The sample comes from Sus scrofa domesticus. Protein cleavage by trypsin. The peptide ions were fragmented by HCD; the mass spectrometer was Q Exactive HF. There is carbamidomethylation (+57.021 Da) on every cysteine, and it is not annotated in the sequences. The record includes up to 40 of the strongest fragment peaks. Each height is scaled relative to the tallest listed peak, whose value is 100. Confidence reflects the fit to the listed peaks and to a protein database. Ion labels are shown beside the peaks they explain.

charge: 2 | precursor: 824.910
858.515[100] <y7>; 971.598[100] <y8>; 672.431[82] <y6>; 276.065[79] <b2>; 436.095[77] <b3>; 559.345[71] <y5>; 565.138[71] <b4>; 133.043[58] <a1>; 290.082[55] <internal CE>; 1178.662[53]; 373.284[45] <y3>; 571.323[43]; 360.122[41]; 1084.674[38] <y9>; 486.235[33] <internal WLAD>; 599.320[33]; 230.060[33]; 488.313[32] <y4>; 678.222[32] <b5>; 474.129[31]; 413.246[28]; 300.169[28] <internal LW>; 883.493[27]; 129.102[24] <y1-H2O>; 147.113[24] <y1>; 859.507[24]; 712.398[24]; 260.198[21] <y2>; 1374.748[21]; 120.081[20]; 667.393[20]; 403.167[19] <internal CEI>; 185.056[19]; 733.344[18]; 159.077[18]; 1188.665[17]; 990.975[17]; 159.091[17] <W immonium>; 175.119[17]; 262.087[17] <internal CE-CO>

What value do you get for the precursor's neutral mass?
1647.805 Da, which is the difference m/z − 1.00728 multiplied by 2.

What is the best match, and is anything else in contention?
* CDCEILWLADLLK [0.99]